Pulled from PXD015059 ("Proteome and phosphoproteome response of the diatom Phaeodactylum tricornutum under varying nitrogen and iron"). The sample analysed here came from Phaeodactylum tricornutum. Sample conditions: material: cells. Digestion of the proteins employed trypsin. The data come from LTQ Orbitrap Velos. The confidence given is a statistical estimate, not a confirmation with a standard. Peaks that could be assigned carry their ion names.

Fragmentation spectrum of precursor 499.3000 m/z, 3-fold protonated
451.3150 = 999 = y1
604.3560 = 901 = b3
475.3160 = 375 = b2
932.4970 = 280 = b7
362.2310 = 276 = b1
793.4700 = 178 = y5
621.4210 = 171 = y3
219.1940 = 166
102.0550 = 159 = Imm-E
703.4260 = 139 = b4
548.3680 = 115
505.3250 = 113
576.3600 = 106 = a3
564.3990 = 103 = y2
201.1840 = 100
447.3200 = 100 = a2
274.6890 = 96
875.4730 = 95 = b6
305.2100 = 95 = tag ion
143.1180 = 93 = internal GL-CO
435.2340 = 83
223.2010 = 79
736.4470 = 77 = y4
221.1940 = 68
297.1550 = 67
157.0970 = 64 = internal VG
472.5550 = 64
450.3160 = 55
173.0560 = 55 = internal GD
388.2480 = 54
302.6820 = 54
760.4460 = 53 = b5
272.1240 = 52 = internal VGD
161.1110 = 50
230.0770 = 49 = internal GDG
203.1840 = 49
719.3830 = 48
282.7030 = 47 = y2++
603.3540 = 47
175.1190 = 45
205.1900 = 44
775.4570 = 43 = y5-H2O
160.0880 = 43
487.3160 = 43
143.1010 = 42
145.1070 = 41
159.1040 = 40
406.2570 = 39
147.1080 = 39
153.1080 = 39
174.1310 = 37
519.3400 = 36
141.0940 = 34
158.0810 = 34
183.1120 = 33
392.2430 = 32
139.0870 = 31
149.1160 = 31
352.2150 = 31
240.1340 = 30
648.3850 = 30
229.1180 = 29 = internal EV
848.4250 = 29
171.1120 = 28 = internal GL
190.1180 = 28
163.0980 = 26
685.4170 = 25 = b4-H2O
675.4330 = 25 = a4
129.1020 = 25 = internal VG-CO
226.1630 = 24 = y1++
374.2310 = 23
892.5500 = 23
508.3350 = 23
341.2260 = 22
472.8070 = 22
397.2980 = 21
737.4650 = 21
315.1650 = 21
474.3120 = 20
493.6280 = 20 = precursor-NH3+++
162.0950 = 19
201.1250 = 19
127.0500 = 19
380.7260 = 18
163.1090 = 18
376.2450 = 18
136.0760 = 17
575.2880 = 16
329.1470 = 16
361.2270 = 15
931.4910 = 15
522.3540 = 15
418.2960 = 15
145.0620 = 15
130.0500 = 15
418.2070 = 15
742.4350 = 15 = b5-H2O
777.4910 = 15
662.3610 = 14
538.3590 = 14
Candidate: [+304.2054]-GIEVGDGLK[+304.2054]
Reliability: 0.99
Molecular formula: C52[13C]14H114N16[15N]2O20
Intensity explained: 64%
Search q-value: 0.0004
Source protein: aspartate--tRNA ligase (PTTT1_LOCUS49233, A0A8J9X6U5)